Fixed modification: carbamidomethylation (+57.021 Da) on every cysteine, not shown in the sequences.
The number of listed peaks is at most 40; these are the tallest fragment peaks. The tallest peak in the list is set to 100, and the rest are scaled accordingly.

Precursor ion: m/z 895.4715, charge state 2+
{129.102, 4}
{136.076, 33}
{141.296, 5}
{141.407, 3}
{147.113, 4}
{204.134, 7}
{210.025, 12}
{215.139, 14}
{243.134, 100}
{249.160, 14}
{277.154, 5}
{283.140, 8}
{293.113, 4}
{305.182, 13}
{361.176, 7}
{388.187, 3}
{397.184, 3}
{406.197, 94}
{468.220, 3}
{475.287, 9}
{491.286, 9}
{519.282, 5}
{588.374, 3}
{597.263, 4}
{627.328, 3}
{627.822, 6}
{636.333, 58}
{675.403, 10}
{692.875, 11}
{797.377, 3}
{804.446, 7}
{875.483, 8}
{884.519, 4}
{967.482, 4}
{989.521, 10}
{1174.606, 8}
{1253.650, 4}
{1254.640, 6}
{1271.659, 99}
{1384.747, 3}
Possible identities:
* LEYLPGQNAESLGLTGK, 99%
Modified residues: none | Formula: C79H128N20O27 | Calculated mass: 1788.9258 Da | Error: +1.5 ppm | Matched intensity: 94% | Source protein: Aconitate hydratase (PLOB_00025271, A0ABN8MUJ0) | Taxon: Porites lobata | Specificity: one end was not made by the enzyme
Fragment matches: y1-H2O at 129.102 | immonium Y at 136.076 | y1 at 147.113 | y2 at 204.134 | a2 at 215.139 | b2 at 243.134 | internal YL-CO at 249.160 | internal YL at 277.154 | internal PGQ at 283.140 | internal EY at 293.113 | y3 at 305.182 | b3-H2O at 388.187 | internal PGQN at 397.184 | b3 at 406.197 | internal PGQNA at 468.220 | y5 at 475.287 | a4 at 491.286 | b4 at 519.282 | y6 at 588.374 | internal PGQNAE at 597.263 | y13-H2O(2+) at 627.328 | y13-NH3(2+) at 627.822 | y13(2+) at 636.333 | y7 at 675.403 | y14(2+) at 692.875 | y8 at 804.446 | y9 at 875.483 | y10 at 989.521 | y12 at 1174.606 | y13-H2O at 1253.650 | y13-NH3 at 1254.640 | y13 at 1271.659 | y14 at 1384.747

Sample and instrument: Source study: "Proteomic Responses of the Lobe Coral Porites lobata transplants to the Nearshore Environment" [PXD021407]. Species sampled: Porites lobata. Sample conditions: material: coral fragment; extract: host S9 post-mitochondrial protein fraction, tryptic digest. The digest was prepared with trypsin. Instrument: Q Exactive (fragmentation by HCD).